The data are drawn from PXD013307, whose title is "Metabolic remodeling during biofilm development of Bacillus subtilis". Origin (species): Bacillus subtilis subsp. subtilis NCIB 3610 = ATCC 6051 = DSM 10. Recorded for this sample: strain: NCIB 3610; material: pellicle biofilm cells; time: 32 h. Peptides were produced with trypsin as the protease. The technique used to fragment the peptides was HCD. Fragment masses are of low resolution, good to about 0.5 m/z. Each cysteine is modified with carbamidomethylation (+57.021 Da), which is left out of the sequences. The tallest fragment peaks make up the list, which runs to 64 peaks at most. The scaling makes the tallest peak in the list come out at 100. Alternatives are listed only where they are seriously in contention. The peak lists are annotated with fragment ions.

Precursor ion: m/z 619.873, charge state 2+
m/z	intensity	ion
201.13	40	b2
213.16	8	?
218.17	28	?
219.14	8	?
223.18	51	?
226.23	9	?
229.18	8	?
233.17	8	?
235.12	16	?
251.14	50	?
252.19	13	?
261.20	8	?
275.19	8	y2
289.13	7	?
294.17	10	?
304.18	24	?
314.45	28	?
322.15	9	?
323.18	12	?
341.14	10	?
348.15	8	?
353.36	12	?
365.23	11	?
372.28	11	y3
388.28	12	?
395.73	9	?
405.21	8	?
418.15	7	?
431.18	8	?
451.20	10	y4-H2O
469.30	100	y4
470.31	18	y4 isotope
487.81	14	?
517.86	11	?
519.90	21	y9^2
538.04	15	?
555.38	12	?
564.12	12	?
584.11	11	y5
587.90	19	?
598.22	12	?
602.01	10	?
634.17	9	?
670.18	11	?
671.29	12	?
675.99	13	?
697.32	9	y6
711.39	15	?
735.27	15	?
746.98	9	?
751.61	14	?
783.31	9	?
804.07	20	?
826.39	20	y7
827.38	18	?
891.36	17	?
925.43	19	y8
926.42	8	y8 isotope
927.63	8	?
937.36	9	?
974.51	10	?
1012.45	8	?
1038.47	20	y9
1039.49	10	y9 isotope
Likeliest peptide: SIIVELDPPKK
Est. probability: 0.99
Monoisotopic mass: 1237.7282 Da
Matched intensity: 31%
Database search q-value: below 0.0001
Protein match: Bifunctional homocysteine S-methyltransferase/5,10-methylenetetrahydrofolate reductase (yitJ, O06745)
Location: 319-329
Precursor neutral mass: 1237.731 Da